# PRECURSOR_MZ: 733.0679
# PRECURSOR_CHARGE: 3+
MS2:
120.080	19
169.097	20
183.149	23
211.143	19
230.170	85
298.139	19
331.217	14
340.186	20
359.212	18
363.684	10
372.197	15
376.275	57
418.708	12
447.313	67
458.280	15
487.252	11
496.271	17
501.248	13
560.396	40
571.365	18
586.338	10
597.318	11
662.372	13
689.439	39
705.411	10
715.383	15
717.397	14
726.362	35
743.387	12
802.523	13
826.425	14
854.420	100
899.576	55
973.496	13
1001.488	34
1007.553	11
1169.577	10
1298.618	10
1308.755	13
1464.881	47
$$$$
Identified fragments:
376.275	y1 +K(tmt)
447.313	y2 +A
560.396	y3 +L
689.439	y4 +E
802.523	y5 +L
899.576	y6 +P
496.271	b2 +(tmt)-HE
597.318	b3 +T
726.362	b4 +E
363.684	b4^2
854.420	b5 +Q
1001.488	b6 +F
501.248	b6^2
1169.577	b8 +PA
1298.618	b9 +E
418.708	b5-H2O^2
826.425	a5
973.496	a6
169.097	int. PA
183.149	int. PL-CO
211.143	int. PL
298.139	int. PAE
340.186	int. EPL
120.080	imm F
230.170	tag ion
Peptide call: (tmt)-HETEQFPAEPLELAK(tmt) [98%]
Molecular formula: C94[13C]8H159N21[15N]2O30
Intensity explained: 76%
Bond coverage: 12 of 14
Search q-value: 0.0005

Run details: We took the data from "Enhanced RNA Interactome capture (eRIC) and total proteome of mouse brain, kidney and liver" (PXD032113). The biological material was derived from Mus musculus. The sample: strain: C57BL/6J; genotype: wild type. Protease for the digest: trypsin. Measurements were performed with Orbitrap Fusion Lumos as the instrument.